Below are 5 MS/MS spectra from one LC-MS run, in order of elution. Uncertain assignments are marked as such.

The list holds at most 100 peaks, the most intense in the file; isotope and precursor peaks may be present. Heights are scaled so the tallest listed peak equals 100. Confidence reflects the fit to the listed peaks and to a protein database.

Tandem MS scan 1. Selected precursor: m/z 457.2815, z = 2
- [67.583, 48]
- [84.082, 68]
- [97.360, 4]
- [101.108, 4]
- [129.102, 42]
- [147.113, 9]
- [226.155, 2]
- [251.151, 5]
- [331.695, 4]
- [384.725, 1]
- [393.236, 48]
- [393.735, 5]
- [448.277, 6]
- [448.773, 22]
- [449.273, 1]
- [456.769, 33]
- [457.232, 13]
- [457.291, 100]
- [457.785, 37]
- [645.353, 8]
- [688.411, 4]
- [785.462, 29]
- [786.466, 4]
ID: KPNSALRK
Match confidence: 0.80
Precursor neutral mass: 912.548 Da
Interpreted peaks:
* 147.113 = y1
* 688.411 = y6
* 785.462 = y7
* 393.236 = y7^2
* 226.155 = b2
* 129.102 = y1-H2O
* 384.725 = y7-NH3^2
* 101.108 = a1
* 448.277 = prec-H2O^2
* 448.773 = prec-NH3^2
* 84.082 = imm(K-NH3)
* 393.735 = y7^2 isotope
* 449.273 = prec-NH3^2 isotope
* 786.466 = y7 isotope

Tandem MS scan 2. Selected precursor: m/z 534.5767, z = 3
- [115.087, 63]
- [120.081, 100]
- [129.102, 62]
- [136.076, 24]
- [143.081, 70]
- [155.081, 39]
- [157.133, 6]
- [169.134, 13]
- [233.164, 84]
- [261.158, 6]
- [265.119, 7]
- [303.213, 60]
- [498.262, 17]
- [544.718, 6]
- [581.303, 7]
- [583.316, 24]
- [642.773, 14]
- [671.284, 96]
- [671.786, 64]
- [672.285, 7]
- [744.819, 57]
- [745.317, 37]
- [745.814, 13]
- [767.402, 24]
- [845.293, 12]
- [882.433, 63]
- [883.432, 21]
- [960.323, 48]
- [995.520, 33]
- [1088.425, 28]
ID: unknown
Precursor neutral mass: 1600.708 Da

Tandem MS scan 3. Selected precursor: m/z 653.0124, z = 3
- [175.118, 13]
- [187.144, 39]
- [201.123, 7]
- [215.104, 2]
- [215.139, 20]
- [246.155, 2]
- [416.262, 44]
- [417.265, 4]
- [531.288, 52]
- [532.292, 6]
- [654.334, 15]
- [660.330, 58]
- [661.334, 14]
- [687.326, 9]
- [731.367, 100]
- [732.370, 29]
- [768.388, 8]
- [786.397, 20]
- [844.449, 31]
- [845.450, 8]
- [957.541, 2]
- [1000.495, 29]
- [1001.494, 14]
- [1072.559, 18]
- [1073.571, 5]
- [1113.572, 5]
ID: LRGASNAVAC(+57.02)LGEQQRAR
Match confidence: 0.60
Precursor neutral mass: 1956.015 Da
Interpreted peaks:
* 175.118 = y1
* 246.155 = y2
* 844.449 = y7
* 957.541 = y8
* 1000.495 = b10
* 1113.572 = b11
* 845.450 = y7 isotope
* 1001.494 = b10 isotope

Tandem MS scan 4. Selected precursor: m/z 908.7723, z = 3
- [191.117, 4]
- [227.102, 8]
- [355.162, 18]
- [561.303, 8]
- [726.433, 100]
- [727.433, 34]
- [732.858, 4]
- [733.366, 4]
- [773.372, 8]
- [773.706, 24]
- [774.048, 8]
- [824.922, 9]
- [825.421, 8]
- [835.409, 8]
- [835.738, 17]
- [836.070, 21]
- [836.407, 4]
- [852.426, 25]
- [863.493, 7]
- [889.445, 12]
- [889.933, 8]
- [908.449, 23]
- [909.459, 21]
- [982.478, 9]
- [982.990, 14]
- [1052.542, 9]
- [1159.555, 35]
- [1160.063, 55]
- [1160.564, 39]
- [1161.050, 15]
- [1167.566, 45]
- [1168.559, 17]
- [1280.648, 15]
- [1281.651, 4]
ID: not identified
Precursor neutral mass: 2723.295 Da

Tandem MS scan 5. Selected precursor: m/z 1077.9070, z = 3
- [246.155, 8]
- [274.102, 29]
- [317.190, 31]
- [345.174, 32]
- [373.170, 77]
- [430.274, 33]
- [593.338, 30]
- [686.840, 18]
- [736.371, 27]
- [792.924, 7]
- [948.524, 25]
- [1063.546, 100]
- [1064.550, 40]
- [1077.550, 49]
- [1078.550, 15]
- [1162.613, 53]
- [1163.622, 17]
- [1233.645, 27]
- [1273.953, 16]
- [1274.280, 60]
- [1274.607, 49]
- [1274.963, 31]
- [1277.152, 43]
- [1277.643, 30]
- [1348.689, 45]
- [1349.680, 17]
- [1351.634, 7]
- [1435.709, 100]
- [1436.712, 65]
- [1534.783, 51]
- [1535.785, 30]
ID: unassigned
Precursor neutral mass: 3230.699 Da

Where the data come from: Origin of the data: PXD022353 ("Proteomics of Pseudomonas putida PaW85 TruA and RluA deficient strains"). The specimen is from Pseudomonas putida KT2440. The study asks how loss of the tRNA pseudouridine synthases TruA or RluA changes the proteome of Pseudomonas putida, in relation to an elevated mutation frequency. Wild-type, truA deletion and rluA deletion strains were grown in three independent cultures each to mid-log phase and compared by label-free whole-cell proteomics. Recorded for this sample: strain: PaW85 (KT2440 isogenic); material: whole cells; genotype: truA deletion; medium: M9 glucose + casamino acids; time: mid-log phase. Digestion of the proteins employed trypsin. Spectrometer: LTQ Orbitrap XL.